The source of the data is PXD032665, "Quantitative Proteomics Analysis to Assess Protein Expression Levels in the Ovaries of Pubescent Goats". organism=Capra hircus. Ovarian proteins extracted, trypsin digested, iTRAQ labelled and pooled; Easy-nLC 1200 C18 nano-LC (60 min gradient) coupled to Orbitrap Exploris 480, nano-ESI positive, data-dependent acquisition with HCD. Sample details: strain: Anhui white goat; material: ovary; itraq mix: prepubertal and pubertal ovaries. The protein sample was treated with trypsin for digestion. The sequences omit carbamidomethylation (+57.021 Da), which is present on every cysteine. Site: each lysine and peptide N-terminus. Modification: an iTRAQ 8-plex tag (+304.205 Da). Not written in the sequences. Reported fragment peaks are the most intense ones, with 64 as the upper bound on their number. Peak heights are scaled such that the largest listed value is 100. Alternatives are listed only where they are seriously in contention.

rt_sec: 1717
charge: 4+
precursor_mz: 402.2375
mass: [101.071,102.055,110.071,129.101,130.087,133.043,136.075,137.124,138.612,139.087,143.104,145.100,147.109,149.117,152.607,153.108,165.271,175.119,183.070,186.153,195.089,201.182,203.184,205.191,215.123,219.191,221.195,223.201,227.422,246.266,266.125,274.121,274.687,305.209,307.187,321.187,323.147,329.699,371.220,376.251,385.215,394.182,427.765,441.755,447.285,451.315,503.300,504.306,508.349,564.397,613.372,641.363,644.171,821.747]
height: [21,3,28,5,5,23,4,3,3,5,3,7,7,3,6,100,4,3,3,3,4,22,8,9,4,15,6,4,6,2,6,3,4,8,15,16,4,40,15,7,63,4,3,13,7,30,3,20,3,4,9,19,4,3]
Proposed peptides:
* AAGHQLCLK | very strong
Chemical formula: C56[13C]14H120N20[15N]2O18S
Theoretical neutral mass: 1604.9282 Da
Mass error: -4.5 ppm
Intensity explained: 45%
Backbone bonds with an ion: 8 of 8
Protein's organism: Capra hircus
Order not shown by the fragments: none
Fragment ions:
  101.071 imm Q
  110.071 imm H
  133.043 imm C(cam)
  266.125 internal-AGH
  305.209 cleaved tag
  321.187 b_4++
  323.147 internal-GHQ
  376.251 b_1
  385.215 b_5++
  394.182 internal-AGHQ
  441.755 b_6++
  447.285 b_2
  451.315 y_1
  504.306 b_3
  564.397 y_2
  613.372 a_4
  641.363 b_4